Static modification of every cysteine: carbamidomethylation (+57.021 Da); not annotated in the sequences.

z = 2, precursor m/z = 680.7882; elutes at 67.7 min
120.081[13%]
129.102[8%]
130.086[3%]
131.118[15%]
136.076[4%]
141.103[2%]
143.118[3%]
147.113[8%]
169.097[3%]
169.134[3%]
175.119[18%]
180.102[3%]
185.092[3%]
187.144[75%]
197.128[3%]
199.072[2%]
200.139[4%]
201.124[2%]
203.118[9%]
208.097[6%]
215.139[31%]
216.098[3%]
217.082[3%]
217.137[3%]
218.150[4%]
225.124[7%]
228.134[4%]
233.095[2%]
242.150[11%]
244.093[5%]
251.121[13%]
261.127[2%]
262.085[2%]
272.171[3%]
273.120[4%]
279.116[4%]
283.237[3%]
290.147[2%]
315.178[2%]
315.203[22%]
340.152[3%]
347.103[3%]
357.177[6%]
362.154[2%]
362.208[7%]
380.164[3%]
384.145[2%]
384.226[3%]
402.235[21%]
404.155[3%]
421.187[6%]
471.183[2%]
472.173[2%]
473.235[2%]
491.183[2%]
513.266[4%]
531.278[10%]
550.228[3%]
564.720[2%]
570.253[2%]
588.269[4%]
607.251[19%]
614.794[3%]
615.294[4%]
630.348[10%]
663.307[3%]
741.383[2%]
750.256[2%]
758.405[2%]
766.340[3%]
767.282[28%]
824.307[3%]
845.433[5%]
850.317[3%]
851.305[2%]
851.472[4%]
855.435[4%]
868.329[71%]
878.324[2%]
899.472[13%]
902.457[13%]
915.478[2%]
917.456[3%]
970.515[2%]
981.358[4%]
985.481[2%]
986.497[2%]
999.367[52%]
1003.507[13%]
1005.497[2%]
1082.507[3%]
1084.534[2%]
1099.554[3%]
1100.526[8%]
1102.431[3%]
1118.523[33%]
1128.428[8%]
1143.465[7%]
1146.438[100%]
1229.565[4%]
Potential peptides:
1) TIFMTCGEMDR (99%)
Molecular formula: C55H89N15O19S3
Precursor error: -0.2 ppm
Intensity explained: 57%
Cleavages seen: 9 of 10
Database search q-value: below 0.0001
Measured neutral mass: 1359.562 Da
Assignments: 175.119 is y1 | 290.147 is y2 | 421.187 is y3 | 550.228 is y4 | 607.251 is y5 | 767.282 is y6 | 384.145 is y6²⁺ | 868.329 is y7 | 999.367 is y8 | 1146.438 is y9 | 215.139 is b2 | 362.208 is b3 | 273.120 is y2-NH3 | 750.256 is y6-NH3 | 850.317 is y7-H2O | 851.305 is y7-NH3 | 981.358 is y8-H2O | 491.183 is y8-H2O²⁺ | 1128.428 is y9-H2O | 564.720 is y9-H2O²⁺ | 197.128 is b2-H2O | 187.144 is a2 | 233.095 is internal-MT | 251.121 is internal-FM-CO | 262.085 is internal-TC | 279.116 is internal-FM | 347.103 is internal-CGE | 362.154 is internal-FMT-H2O | 380.164 is internal-FMT | 120.081 is immonium F

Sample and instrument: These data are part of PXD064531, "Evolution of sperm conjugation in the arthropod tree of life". Recorded for this sample: organism: Cuerna striata; material: spermatostyles (pooled from several males); extract: SDS-PAGE gel slice, in-gel tryptic digest; fraction: gel slice 2. Proteolysis: trypsin. These spectra were measured on Orbitrap Fusion Lumos.